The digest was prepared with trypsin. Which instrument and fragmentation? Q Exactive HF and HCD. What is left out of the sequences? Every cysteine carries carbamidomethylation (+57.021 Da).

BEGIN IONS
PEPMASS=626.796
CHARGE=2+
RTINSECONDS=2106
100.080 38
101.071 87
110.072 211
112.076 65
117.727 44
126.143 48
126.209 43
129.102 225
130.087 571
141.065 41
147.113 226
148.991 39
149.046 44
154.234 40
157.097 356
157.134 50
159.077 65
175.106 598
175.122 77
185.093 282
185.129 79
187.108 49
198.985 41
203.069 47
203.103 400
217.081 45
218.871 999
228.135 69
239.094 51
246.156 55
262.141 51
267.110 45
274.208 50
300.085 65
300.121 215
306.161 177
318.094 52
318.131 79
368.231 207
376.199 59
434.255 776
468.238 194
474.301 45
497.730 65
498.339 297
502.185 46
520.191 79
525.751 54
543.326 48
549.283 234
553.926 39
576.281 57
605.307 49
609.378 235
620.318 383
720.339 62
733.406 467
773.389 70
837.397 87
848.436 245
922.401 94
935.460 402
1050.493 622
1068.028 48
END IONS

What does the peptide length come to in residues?
It has 11 residues.

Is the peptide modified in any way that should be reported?
No.

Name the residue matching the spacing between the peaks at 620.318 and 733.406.
Taking the difference yields 113.088, in agreement with leucine or isoleucine (L/I), residue mass 113.084.

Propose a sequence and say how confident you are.
TTDSDLADMRK
Confidence: 99%

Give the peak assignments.
147.113 (y1), 434.255 (y3), 549.283 (y4), 620.318 (y5), 733.406 (y6), 848.436 (y7), 935.460 (y8), 468.238 (y8^2), 1050.493 (y9), 525.751 (y9^2), 576.281 (y10^2), 203.103 (b2), 318.131 (b3), 520.191 (b5), 129.102 (y1-H2O), 130.087 (y1-NH3), 185.093 (b2-H2O), 300.121 (b3-H2O), 502.185 (b5-H2O), 175.106 (a2), 157.134 (LA-CO internal), 185.129 (LA internal), 217.081 (TD internal), 300.085 (DSD-H2O internal), 318.094 (DSD internal)

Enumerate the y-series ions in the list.
y1, y3, y4, y5, y6, y7, y8, y9 and y10.